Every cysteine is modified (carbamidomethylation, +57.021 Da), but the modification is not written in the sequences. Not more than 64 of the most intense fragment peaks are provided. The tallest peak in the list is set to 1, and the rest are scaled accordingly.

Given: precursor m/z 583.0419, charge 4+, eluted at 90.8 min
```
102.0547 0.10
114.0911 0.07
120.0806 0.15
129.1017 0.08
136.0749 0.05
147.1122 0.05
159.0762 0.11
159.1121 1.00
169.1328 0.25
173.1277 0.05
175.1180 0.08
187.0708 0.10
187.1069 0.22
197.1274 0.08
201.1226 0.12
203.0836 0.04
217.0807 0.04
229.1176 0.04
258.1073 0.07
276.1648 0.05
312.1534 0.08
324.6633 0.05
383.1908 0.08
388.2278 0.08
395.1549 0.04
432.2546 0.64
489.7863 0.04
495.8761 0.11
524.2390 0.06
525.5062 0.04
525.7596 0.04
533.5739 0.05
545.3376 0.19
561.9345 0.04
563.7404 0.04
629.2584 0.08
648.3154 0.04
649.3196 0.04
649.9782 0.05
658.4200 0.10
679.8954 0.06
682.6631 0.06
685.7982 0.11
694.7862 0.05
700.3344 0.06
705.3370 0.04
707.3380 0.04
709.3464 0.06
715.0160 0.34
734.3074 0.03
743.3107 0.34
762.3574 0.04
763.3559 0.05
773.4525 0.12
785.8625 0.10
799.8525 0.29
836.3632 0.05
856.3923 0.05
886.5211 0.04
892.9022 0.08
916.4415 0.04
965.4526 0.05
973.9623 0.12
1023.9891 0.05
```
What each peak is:
- 102.0547: Imm-E
- 120.0806: Imm-F
- 159.0762: int DA-CO
- 159.1121: a2
- 169.1328: int VP-CO
- 173.1277: int VT-CO
- 175.1180: y1
- 187.0708: int DA
- 187.1069: b2
- 197.1274: int VP
- 201.1226: int VT
- 229.1176: int ID
- 276.1648: y2
- 312.1534: int PVD
- 383.1908: int PVDA
- 432.2546: y4
- 545.3376: y5
- 658.4200: y6
- 682.6631: y18+++
- 705.3370: y12-H2O++
- 715.0160: y19+++
- 773.4525: y7
- 836.3632: b15++
- 892.9022: b16++
- 916.4415: y16++
- 965.4526: y17-NH3++
- 973.9623: y17++
Peptide call: SVPVDAVFSKDEMIDIIGVTR + a calcium ion in place of two protons (+37.947 Da) (site open) - probable, 90%
Taxon: Marchantia polymorpha
Neutral mass: 2328.138 Da

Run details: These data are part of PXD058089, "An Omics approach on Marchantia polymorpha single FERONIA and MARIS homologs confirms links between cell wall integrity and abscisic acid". Source species: Marchantia polymorpha. Experimental condition: run type: fraction series; material: thallus with rhizoids; pooled conditions: Tak-1, Tak-2, Mpfer-1, Mpmri-1; extract: strong cation exchange fractionation; fraction: SCX fraction 7. Proteins were digested with trypsin. MS2 spectra: HCD, acquired on Q Exactive Plus.